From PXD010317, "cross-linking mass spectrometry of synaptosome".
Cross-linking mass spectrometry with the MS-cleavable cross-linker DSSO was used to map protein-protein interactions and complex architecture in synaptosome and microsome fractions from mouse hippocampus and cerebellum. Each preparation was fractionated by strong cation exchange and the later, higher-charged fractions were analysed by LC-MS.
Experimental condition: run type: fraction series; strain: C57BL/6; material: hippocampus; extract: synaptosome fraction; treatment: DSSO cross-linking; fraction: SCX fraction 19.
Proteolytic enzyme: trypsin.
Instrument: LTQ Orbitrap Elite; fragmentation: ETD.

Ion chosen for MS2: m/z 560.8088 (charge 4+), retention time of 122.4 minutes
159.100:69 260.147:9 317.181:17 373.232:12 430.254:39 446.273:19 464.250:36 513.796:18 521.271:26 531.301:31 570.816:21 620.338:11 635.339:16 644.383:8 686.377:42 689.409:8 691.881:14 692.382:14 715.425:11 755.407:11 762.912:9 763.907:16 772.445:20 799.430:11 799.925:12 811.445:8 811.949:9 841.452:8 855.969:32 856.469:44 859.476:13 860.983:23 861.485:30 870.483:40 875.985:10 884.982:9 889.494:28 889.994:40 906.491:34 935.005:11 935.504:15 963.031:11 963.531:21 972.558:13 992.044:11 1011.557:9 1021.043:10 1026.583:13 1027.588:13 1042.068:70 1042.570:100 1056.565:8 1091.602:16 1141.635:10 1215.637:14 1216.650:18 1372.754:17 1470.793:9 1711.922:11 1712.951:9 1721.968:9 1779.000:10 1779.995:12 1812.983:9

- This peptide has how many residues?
  The peptide has 21 residues.

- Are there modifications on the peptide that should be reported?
  No, none.

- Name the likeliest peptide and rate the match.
  LADFGVLHRNELSGALTGLTR (almost certain, 99%)

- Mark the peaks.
  159.10 z1 | 260.15 z2 | 317.18 c3 | 373.23 z3 | 430.25 z4 | 446.27 y4 | 464.25 c4 | 513.80 c9^2 | 521.27 c5 | 531.30 z5 | 570.82 c10^2 | 620.34 c6 | 635.34 c11^2 | 644.38 z6 | 686.38 z13^2 | 691.88 c12^2 | 692.38 c12^2 iso1 | 715.43 z7 | 763.91 c14^2 | 772.45 z8 | 799.43 c15^2 | 799.93 c15^2 iso1 | 811.45 z15^2 | 811.95 z15^2 iso1 | 855.97 c16^2 | 856.47 c16^2 iso1 | 859.48 z9 | 860.98 z16^2 | 861.49 z16^2 iso1 | 870.48 c8 | 889.49 z17^2 | 889.99 z17^2 iso1 | 906.49 c17^2 | 935.01 c18^2 | 935.50 c18^2 iso1 | 963.03 z18^2 | 963.53 z18^2 iso1 | 972.56 z10 | 1026.58 c9 | 1027.59 c9 iso1 | 1042.07 c20^2 | 1042.57 c20^2 iso1 | 1215.64 z12 | 1216.65 z12+H | 1372.75 z13+H | 1721.97 z16+H